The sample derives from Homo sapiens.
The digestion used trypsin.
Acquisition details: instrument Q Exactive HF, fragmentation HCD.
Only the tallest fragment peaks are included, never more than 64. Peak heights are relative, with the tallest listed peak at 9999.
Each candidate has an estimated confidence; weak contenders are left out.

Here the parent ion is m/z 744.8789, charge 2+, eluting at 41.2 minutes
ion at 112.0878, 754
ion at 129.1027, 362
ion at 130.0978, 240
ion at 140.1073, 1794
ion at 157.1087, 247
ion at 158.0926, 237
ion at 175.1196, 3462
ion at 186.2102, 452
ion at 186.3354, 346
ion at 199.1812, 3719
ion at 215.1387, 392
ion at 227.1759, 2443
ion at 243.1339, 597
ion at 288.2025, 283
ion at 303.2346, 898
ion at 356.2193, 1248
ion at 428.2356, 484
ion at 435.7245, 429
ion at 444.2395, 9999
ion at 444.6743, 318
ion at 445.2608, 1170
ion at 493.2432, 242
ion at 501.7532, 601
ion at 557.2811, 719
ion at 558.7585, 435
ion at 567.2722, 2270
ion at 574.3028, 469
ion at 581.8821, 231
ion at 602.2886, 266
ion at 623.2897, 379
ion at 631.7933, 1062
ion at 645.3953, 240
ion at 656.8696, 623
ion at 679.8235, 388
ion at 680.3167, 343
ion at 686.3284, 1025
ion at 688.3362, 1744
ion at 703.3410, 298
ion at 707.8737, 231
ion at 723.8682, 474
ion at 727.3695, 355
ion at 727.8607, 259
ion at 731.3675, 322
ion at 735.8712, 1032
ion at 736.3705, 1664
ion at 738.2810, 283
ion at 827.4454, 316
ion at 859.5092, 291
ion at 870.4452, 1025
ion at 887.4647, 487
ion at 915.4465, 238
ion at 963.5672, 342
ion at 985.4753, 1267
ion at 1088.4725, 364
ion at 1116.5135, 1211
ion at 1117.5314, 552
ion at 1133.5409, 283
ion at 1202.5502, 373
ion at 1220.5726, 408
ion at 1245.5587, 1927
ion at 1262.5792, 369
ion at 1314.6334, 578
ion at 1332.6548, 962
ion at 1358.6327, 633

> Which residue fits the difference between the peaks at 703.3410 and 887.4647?
The gap amounts to 184.1237; the matching residue is lysine (K) with propionylation at residue mass 184.1212.

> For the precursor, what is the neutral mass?
In daltons, 1487.743, from (m/z − 1.00728) × 2.

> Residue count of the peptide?
Its length is 11 residues.

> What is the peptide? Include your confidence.
ILEMDK(prop)EENRR
Est. probability: 0.90

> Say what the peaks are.
- 444.2395: y6^2+
- 199.1812: a2
- 175.1196: y1
- 227.1759: b2
- 567.2722: y8^2+
- 1245.5587: y9-NH3
- 688.3362: y10^2+
- 736.3705: p-NH3^2+
- 985.4753: y7-NH3
- 356.2193: b3
- 1116.5135: y8-NH3
- 445.2608: y3
- 631.7933: y9^2+
- 735.8712: p-H2O^2+
- 870.4452: y6-NH3
- 686.3284: y5-NH3
- 112.0878: R-NH3 immonium
- 557.2811: y4-NH3
- 1358.6327: y10-NH3
- 501.7532: y7^2+
- 243.1339: internal LE
- 1314.6334: b10
- 887.4647: y6
- 428.2356: y3-NH3
- 574.3028: y4
- 558.7585: y8-NH3^2+
- 435.7245: y6-NH3^2+
- 215.1387: internal LE-CO
- 679.8235: y10-NH3^2+
- 623.2897: y9-NH3^2+
- 1262.5792: y9
- 703.3410: y5
- 1133.5409: y8
- 602.2886: b5
- 157.1087: y1-H2O
- 493.2432: y7-NH3^2+
- 915.4465: b7
- 158.0926: y1-NH3

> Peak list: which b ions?
b2, b3, b5, b7 and b10.

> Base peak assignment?
The signal at m/z 444.2395 is annotated y6^2+: the last 6 residues (KEENRR), charge 2+.